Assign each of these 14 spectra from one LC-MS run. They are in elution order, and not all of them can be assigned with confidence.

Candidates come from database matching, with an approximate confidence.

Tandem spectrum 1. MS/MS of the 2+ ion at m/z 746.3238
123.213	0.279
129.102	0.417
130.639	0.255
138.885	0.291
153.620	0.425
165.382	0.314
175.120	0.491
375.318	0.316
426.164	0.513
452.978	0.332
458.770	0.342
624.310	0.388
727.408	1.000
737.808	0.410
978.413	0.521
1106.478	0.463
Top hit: QEQGAGHC(+57.02)ASGYAR
Conf.: high, 90%
Other candidates: none close
Theoretical neutral mass: 1490.6321 Da | Error: +0.7 ppm | Share of listed intensity explained: 41% | Bond coverage: 4 of 13 | Measured neutral mass: 1490.633 Da
Annotation: [(175.120, "y1 +R"), (624.310, "y6"), (978.413, "y9 +GHC(+57.02)"), (1106.478, "y11 +GA"), (426.164, "b4-NH3"), (737.808, "parent-NH3++")]

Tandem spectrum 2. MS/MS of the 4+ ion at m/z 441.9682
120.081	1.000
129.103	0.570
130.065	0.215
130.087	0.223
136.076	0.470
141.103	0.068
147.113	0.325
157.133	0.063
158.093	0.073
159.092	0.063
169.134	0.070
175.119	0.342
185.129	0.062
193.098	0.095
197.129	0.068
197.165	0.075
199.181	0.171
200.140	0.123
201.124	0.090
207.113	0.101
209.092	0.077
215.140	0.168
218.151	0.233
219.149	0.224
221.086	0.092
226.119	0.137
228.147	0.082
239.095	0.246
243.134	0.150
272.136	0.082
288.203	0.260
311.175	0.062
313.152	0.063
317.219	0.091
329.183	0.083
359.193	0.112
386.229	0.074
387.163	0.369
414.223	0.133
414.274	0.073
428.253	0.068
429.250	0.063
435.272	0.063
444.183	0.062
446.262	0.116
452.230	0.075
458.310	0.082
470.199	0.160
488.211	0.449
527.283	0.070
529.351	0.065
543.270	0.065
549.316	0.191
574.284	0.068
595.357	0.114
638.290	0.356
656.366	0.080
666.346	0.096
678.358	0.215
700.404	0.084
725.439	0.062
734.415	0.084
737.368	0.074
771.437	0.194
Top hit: RDDTIEDNKENFIR
Conf.: very high, 99%
Other candidates: none close
Theoretical neutral mass: 1763.8438 Da | Error: -0.1 ppm | Share of listed intensity explained: 32% | Bond coverage: 8 of 13 | Measured neutral mass: 1763.844 Da
Annotation: [(175.119, "y1 +R"), (288.203, "y2 +I"), (435.272, "y3 +F"), (549.316, "y4 +N"), (678.358, "y5 +E"), (272.136, "b2 +RD"), (387.163, "b3 +D"), (488.211, "b4 +T"), (158.093, "y1-NH3"), (470.199, "b4-H2O"), (120.081, "F immonium")]

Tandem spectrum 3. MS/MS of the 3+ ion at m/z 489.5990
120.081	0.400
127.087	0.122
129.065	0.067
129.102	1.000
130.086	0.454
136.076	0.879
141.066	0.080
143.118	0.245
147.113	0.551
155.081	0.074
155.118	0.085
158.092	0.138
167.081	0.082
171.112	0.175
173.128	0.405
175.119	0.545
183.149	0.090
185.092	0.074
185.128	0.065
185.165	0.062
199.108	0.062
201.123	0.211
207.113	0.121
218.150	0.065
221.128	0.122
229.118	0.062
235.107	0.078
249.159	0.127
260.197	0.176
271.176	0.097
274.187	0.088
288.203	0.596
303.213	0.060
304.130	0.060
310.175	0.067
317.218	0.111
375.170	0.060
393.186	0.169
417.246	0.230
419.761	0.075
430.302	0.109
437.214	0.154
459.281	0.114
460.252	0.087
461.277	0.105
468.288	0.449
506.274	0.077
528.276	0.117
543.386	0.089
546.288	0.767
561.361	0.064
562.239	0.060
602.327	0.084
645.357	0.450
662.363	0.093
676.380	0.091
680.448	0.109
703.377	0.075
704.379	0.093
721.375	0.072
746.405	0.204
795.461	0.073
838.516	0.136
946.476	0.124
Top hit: KVAYGTTTVEEIR
Conf.: very high, 99%
Other candidates: none close
Theoretical neutral mass: 1465.7777 Da | Error: -1.7 ppm | Share of listed intensity explained: 35% | Bond coverage: 6 of 12 | Measured neutral mass: 1465.775 Da
Annotation: [(175.119, "y1 +R"), (288.203, "y2 +I"), (417.246, "y3 +E"), (546.288, "y4 +E"), (645.357, "y5 +V"), (746.405, "y6 +T"), (158.092, "y1-NH3"), (271.176, "y2-NH3"), (528.276, "y4-H2O"), (602.327, "b6-H2O"), (703.377, "b7-H2O"), (136.076, "Y immonium")]

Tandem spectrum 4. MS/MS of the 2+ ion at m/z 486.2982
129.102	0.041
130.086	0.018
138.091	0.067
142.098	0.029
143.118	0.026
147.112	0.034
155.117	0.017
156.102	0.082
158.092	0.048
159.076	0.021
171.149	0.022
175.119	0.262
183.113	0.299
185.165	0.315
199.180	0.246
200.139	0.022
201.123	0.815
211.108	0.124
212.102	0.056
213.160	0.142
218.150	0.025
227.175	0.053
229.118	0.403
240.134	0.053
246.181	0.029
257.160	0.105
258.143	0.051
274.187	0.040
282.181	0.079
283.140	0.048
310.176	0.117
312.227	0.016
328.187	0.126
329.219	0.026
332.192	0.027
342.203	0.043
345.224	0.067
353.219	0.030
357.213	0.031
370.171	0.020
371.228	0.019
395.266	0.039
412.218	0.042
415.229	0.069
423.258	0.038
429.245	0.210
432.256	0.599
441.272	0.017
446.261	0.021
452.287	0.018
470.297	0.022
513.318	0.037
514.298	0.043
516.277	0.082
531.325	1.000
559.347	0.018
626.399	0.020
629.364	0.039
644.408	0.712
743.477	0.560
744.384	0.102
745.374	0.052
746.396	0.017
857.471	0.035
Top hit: EVVIVSAVR
Conf.: very high, 99%
Other candidates: none close
Theoretical neutral mass: 970.5811 Da | Error: +0.7 ppm | Share of listed intensity explained: 74% | Bond coverage: 7 of 8 | Measured neutral mass: 970.582 Da
Annotation: [(175.119, "y1 +R"), (274.187, "y2 +V"), (345.224, "y3 +A"), (432.256, "y4 +S"), (531.325, "y5 +V"), (644.408, "y6 +I"), (743.477, "y7 +V"), (229.118, "b2 +EV"), (328.187, "b3 +V"), (441.272, "b4 +I"), (158.092, "y1-NH3"), (257.160, "y2-NH3"), (415.229, "y4-NH3"), (513.318, "y5-H2O"), (514.298, "y5-NH3"), (626.399, "y6-H2O"), (211.108, "b2-H2O"), (310.176, "b3-H2O"), (423.258, "b4-H2O"), (201.123, "a2"), (159.076, "internal-SA"), (185.165, "internal-VI-CO"), (213.160, "internal-VI"), (240.134, "internal-VSA-H2O"), (258.143, "internal-VSA"), (312.227, "internal-VVI"), (357.213, "internal-VSAV"), (371.228, "internal-IVSA")]

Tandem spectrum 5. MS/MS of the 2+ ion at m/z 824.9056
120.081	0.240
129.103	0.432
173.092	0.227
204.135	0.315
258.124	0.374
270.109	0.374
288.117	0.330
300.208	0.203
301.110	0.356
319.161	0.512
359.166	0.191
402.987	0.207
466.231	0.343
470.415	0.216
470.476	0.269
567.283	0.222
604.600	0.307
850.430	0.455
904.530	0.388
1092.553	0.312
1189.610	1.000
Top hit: ADTATPEISGTLGGSSGK
Conf.: high, 90%
Other candidates: none close
Theoretical neutral mass: 1647.7952 Da | Error: +0.9 ppm | Share of listed intensity explained: 44% | Bond coverage: 5 of 17 | Measured neutral mass: 1647.797 Da
Annotation: [(204.135, "y2 +GK"), (850.430, "y10"), (1092.553, "y12 +EI"), (1189.610, "y13 +P"), (288.117, "b3 +ADT"), (129.103, "y1-H2O"), (270.109, "b3-H2O")]

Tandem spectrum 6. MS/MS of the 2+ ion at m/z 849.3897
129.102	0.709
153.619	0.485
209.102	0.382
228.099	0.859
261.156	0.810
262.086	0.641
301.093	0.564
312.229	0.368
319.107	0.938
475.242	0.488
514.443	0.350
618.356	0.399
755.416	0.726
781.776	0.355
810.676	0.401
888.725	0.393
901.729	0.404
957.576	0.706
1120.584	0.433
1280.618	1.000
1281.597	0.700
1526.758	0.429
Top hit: TC(+57.02)GVC(+57.02)TYTHALASTR
Conf.: high, 90%
Other candidates: none close
Theoretical neutral mass: 1696.7661 Da | Error: -0.8 ppm | Share of listed intensity explained: 37% | Bond coverage: 6 of 14 | Measured neutral mass: 1696.765 Da
Annotation: [(618.356, "y6"), (755.416, "y7 +H"), (1120.584, "y10 +TYT"), (1280.618, "y11 +C(+57.02)"), (262.086, "b2 +TC(+57.02)"), (319.107, "b3 +G"), (301.093, "b3-H2O")]

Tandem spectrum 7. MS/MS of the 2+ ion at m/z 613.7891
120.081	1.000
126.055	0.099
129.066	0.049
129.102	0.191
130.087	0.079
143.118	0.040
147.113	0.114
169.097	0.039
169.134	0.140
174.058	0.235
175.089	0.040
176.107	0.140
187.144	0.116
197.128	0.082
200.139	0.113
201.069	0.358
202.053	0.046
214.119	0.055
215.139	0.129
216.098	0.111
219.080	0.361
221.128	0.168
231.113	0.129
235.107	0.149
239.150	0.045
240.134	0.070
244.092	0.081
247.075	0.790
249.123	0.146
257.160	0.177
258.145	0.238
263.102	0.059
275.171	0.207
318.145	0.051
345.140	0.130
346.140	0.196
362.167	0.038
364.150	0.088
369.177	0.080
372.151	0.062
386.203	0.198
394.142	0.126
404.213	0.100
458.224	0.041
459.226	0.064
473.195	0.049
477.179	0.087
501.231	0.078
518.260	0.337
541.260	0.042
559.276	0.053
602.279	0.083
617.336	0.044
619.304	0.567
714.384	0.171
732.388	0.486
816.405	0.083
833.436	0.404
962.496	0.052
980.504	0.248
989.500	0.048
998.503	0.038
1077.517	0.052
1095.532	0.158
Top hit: MDFTLTNEQK
Conf.: very high, 99%
Other candidates: none close
Theoretical neutral mass: 1225.5649 Da | Error: -1.0 ppm | Share of listed intensity explained: 81% | Bond coverage: 9 of 9 | Measured neutral mass: 1225.564 Da
Annotation: [(147.113, "y1 +K"), (275.171, "y2 +Q"), (404.213, "y3 +E"), (518.260, "y4 +N"), (619.304, "y5 +T"), (732.388, "y6 +L"), (833.436, "y7 +T"), (980.504, "y8 +F"), (1095.532, "y9 +D"), (247.075, "b2 +MD"), (394.142, "b3 +F"), (129.102, "y1-H2O"), (130.087, "y1-NH3"), (257.160, "y2-H2O"), (258.145, "y2-NH3"), (386.203, "y3-H2O"), (501.231, "y4-NH3"), (602.279, "y5-NH3"), (714.384, "y6-H2O"), (816.405, "y7-NH3"), (962.496, "y8-H2O"), (1077.517, "y9-H2O"), (477.179, "b4-H2O"), (219.080, "a2"), (187.144, "internal-TL-CO"), (197.128, "internal-TL-H2O"), (215.139, "internal-TL"), (216.098, "internal-TN"), (221.128, "internal-FT-CO"), (231.113, "internal-FT-H2O"), (235.107, "internal-DF-CO"), (244.092, "internal-NE"), (249.123, "internal-FT"), (263.102, "internal-DF"), (345.140, "internal-TNE"), (346.140, "internal-DFT-H2O"), (364.150, "internal-DFT"), (372.151, "internal-NEQ"), (458.224, "internal-LTNE"), (473.195, "internal-TNEQ"), (120.081, "F immonium")]

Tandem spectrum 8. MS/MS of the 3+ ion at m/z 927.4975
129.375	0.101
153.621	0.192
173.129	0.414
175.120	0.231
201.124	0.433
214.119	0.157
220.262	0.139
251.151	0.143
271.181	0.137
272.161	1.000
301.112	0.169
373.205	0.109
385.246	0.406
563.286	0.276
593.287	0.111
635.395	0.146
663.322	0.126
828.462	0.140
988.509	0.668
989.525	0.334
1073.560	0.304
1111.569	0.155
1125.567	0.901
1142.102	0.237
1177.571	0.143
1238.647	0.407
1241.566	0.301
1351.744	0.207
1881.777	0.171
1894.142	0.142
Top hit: SLALLHNQGSGHTLIIHSQNEEIIR
Conf.: high, 90%
Other candidates: none close
Theoretical neutral mass: 2779.4729 Da | Error: -0.8 ppm | Share of listed intensity explained: 72% | Bond coverage: 10 of 24 | Measured neutral mass: 2779.471 Da
Annotation: [(175.120, "y1 +R"), (988.509, "y8"), (1125.567, "y9 +H"), (563.286, "y9++"), (1238.647, "y10 +I"), (1351.744, "y11 +I"), (1073.560, "y19++"), (1142.102, "y20++ +H"), (201.124, "b2 +SL"), (272.161, "b3 +A"), (385.246, "b4 +L"), (635.395, "b6 +LH"), (828.462, "b16++"), (271.181, "y2-NH3"), (173.129, "a2"), (251.151, "internal-LH")]

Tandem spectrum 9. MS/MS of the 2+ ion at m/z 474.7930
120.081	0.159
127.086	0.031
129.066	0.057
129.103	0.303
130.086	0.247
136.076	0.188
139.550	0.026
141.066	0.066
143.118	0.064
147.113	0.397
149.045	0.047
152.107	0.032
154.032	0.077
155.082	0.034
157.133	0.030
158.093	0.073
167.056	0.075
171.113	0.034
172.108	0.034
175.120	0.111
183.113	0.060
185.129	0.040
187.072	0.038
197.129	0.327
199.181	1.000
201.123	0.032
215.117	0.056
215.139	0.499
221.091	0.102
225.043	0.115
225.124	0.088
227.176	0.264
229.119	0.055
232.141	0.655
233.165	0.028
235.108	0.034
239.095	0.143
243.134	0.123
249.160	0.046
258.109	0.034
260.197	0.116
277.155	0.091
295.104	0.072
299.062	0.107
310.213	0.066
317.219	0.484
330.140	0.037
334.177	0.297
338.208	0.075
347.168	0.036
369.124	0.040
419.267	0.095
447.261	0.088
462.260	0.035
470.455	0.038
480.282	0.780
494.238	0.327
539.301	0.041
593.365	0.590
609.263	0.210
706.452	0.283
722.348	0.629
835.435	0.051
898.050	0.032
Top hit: ELIIYGLK
Conf.: very high, 99%
Other candidates: none close
Theoretical neutral mass: 947.5692 Da | Error: +2.4 ppm | Share of listed intensity explained: 44% | Bond coverage: 6 of 7 | Measured neutral mass: 947.571 Da
Annotation: [(147.113, "y1 +K"), (260.197, "y2 +L"), (317.219, "y3 +G"), (480.282, "y4 +Y"), (593.365, "y5 +I"), (706.452, "y6 +I"), (243.134, "b2 +EL"), (129.103, "y1-H2O"), (130.086, "y1-NH3"), (225.124, "b2-H2O"), (338.208, "b3-H2O"), (215.139, "a2"), (334.177, "internal-IYG"), (447.261, "internal-IIYG"), (136.076, "Y immonium")]

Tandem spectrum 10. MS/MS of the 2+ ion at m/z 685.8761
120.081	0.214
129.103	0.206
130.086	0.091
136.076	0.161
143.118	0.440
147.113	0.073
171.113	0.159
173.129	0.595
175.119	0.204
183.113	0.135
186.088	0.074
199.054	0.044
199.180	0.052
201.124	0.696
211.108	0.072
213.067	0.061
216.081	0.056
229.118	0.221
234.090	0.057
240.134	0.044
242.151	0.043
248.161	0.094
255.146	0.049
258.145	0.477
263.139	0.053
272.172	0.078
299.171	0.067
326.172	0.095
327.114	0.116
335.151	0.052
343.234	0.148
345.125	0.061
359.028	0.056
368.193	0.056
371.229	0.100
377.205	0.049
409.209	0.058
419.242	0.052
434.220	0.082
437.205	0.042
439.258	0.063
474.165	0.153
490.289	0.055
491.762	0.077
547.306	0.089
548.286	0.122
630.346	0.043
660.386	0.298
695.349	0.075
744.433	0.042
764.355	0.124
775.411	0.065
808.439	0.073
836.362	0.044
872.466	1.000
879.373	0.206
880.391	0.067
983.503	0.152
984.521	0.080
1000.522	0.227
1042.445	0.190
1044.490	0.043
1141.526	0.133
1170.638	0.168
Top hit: SIGIQPDIIVC(+57.02)R
Conf.: very high, 99%
Other candidates: none close
Theoretical neutral mass: 1369.7388 Da | Error: -0.8 ppm | Share of listed intensity explained: 63% | Bond coverage: 10 of 11 | Measured neutral mass: 1369.738 Da
Annotation: [(175.119, "y1 +R"), (335.151, "y2 +C(+57.02)"), (434.220, "y3 +V"), (547.306, "y4 +I"), (660.386, "y5 +I"), (775.411, "y6 +D"), (872.466, "y7 +P"), (1000.522, "y8 +Q"), (1170.638, "y10 +GI"), (201.124, "b2 +SI"), (258.145, "b3 +G"), (371.229, "b4 +I"), (983.503, "y8-NH3"), (491.762, "y8-H2O++"), (183.113, "b2-H2O"), (240.134, "b3-H2O"), (173.129, "a2"), (343.234, "a4"), (143.118, "internal-IG-CO"), (171.113, "internal-IG"), (229.118, "internal-DI"), (242.151, "internal-IQ"), (299.171, "internal-GIQ"), (326.172, "internal-PDI"), (439.258, "internal-PDII")]

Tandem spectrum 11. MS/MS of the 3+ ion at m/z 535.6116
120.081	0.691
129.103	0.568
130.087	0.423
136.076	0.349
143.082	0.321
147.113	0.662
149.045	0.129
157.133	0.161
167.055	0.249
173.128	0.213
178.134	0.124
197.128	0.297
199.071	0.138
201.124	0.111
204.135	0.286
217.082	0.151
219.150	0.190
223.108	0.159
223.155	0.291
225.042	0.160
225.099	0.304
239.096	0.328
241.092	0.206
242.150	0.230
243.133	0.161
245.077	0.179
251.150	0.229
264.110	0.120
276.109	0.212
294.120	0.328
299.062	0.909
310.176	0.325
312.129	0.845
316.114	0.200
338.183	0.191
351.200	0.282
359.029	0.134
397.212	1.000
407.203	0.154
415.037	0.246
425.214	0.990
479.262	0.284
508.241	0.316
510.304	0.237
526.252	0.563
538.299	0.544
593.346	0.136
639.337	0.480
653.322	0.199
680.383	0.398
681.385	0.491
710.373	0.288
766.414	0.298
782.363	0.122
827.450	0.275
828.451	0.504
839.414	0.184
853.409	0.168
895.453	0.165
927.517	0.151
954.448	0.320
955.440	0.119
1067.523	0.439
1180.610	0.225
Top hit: ISSHIIDEALESYK
Conf.: very high, 99%
Other candidates: none close
Theoretical neutral mass: 1603.8094 Da | Error: +2.3 ppm | Share of listed intensity explained: 53% | Bond coverage: 11 of 13 | Measured neutral mass: 1603.813 Da
Annotation: [(147.113, "y1 +K"), (310.176, "y2 +Y"), (397.212, "y3 +S"), (526.252, "y4 +E"), (639.337, "y5 +L"), (710.373, "y6 +A"), (839.414, "y7 +E"), (954.448, "y8 +D"), (1067.523, "y9 +I"), (1180.610, "y10 +I"), (201.124, "b2 +IS"), (425.214, "b4 +SH"), (538.299, "b5 +I"), (766.414, "b7 +ID"), (895.453, "b8 +E"), (129.103, "y1-H2O"), (130.087, "y1-NH3"), (508.241, "y4-H2O"), (407.203, "b4-H2O"), (173.128, "a2"), (510.304, "a5"), (294.120, "internal-SSH-H2O"), (312.129, "internal-SSH"), (316.114, "internal-DEA"), (338.183, "internal-SHI"), (479.262, "internal-HIID"), (136.076, "Y immonium")]

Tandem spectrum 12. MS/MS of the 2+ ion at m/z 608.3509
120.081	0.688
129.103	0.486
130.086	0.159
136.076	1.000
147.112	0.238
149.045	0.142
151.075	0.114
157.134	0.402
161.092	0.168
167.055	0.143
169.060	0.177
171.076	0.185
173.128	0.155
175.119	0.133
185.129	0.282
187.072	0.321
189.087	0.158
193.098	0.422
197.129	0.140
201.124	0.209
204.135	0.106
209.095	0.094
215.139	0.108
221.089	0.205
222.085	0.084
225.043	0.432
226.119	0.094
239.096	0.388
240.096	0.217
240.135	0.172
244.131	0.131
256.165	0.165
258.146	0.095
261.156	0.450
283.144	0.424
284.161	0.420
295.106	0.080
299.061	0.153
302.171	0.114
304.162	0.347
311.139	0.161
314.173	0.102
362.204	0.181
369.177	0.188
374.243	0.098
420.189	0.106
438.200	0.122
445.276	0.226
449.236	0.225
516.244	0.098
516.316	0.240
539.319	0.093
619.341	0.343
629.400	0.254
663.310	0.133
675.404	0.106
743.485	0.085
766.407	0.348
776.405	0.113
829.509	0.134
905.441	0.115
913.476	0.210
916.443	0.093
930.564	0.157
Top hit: EGVTSLIAAINK
Conf.: very high, 99%
Other candidates: none close
Theoretical neutral mass: 1214.6871 Da | Error: +0.2 ppm | Share of listed intensity explained: 29% | Bond coverage: 9 of 11 | Measured neutral mass: 1214.687 Da
Annotation: [(147.112, "y1 +K"), (261.156, "y2 +N"), (374.243, "y3 +I"), (445.276, "y4 +A"), (516.316, "y5 +A"), (629.400, "y6 +I"), (829.509, "y8 +SL"), (930.564, "y9 +T"), (187.072, "b2 +EG"), (129.103, "y1-H2O"), (130.086, "y1-NH3"), (244.131, "y2-NH3"), (169.060, "b2-H2O"), (369.177, "b4-H2O"), (258.146, "a3"), (256.165, "internal-IAA"), (284.161, "internal-TSL-H2O"), (302.171, "internal-TSL")]

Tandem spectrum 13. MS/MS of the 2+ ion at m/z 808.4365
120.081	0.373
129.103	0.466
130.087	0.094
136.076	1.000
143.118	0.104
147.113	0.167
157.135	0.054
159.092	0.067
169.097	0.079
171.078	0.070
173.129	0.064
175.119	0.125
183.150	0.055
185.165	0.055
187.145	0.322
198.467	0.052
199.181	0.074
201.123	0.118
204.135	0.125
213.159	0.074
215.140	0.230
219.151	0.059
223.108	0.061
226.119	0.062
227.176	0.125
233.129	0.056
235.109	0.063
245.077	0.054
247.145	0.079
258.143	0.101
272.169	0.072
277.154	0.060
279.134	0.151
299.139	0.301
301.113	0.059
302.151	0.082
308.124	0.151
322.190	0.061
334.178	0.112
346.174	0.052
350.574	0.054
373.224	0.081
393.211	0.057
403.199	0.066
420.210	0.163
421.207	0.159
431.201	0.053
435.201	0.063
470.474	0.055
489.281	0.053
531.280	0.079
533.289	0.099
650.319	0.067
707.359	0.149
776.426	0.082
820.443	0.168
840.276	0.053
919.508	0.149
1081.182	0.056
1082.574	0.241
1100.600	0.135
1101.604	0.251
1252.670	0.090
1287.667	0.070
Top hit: LSYGLYVISSISEGK
Conf.: high, 90%
Other candidates: none close
Theoretical neutral mass: 1614.8505 Da | Error: +4.9 ppm | Share of listed intensity explained: 46% | Bond coverage: 11 of 14 | Measured neutral mass: 1614.858 Da
Annotation: [(147.113, "y1 +K"), (204.135, "y2 +G"), (420.210, "y4 +SE"), (533.289, "y5 +I"), (707.359, "y7 +SS"), (820.443, "y8 +I"), (919.508, "y9 +V"), (1082.574, "y10 +Y"), (1252.670, "y12 +GL"), (201.123, "b2 +LS"), (421.207, "b4 +YG"), (129.103, "y1-H2O"), (130.087, "y1-NH3"), (346.174, "b3-H2O"), (403.199, "b4-H2O"), (173.129, "a2"), (393.211, "a4"), (308.124, "internal-SYG"), (334.178, "internal-YGL"), (136.076, "Y immonium")]

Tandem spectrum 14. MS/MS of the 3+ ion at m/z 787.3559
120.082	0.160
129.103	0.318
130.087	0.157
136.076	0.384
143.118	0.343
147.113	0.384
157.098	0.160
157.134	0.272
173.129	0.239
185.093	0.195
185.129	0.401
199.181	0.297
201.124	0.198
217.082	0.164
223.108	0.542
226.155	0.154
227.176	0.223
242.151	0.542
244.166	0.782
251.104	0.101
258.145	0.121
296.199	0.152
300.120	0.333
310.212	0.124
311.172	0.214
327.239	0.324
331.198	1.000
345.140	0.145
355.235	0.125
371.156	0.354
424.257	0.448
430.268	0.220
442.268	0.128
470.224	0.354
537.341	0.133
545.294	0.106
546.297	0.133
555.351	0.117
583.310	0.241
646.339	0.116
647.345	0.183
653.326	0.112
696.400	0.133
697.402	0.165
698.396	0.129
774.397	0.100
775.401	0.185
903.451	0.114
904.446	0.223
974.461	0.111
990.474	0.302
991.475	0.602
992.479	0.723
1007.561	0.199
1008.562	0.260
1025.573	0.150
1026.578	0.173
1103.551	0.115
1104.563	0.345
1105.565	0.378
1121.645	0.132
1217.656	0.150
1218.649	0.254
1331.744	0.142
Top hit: SYYDENFEETVEQILSEHK
Conf.: low, 60%
Other candidates: none close
Measured neutral mass: 2359.046 Da
Annotation: [(147.113, "y1 +K"), (251.104, "b2 +SY"), (129.103, "y1-H2O"), (130.087, "y1-NH3"), (583.310, "y10-H2O++"), (223.108, "a2"), (120.082, "F immonium"), (136.076, "Y immonium")]

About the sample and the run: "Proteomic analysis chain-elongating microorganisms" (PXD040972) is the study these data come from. Recorded for this sample: organism: Clostridium kluyveri-dominated enrichment culture; material: cell pellet; medium: mineral medium. Digested with trypsin. Instrument: Q Exactive (fragmentation by HCD).